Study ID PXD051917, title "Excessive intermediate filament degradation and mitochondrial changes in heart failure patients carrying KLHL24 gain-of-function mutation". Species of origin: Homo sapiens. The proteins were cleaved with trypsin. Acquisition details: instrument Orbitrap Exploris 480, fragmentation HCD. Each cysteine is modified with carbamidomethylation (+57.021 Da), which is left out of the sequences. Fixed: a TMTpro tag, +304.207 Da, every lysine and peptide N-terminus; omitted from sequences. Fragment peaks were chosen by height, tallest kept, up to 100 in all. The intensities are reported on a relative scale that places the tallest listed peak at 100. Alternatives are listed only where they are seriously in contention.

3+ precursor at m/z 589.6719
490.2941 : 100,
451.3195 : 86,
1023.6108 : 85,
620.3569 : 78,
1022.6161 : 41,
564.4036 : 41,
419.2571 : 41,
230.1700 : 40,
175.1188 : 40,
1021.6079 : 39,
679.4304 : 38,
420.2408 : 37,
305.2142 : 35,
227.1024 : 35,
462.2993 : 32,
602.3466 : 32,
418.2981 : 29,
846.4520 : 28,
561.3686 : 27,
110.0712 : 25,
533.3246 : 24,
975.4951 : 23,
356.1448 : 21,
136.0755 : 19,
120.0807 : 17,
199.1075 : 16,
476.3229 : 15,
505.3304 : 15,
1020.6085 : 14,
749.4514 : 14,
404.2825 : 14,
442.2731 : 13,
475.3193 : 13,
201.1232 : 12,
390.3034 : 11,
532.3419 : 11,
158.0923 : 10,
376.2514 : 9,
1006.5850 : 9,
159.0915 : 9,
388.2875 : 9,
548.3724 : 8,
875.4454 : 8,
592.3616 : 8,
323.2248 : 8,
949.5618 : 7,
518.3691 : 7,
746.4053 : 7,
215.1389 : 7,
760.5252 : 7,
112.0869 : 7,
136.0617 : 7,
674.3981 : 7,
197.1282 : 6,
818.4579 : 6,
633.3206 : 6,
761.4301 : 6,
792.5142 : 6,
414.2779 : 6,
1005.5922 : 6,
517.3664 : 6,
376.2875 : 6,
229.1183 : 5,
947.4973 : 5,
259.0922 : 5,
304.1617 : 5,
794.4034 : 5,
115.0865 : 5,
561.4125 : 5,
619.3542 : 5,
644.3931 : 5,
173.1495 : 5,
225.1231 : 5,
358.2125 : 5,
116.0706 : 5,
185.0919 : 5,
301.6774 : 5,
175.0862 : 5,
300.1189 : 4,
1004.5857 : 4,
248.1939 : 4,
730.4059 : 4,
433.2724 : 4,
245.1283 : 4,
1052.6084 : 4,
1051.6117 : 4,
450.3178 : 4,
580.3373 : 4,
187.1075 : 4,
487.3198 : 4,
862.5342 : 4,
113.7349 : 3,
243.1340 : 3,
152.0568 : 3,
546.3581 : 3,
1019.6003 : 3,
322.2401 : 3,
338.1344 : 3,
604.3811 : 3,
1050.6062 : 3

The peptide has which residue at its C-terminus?
Lysine (K)

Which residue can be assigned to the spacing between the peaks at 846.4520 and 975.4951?
The residue mass of glutamate (E) is 129.0426, which matches the gap of 129.0431.

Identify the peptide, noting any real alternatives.
DISPEEIDLK [0.99]

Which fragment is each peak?
451.3195: y1, 620.3569: b3, 564.4036: y2, 679.4304: y3, 420.2408: b1, 305.2142: tag ion, 602.3466: b3-H2O, 846.4520: b5, 533.3246: b2, 975.4951: b6, 356.1448: int(PEE), 505.3304: a2, 592.3616: a3, 818.4579: a5, 792.5142: y4, 947.4973: a6, 1052.6084: y6 2nd isotope, 1051.6117: y6 isotope, 338.1344: int(PEE-H2O), 1050.6062: y6

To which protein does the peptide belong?
Sorbin and SH3 domain-containing protein 1 (SORBS1, Q9BX66), residues 554 to 563.

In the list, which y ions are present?
y1, y2, y3, y4 and y6.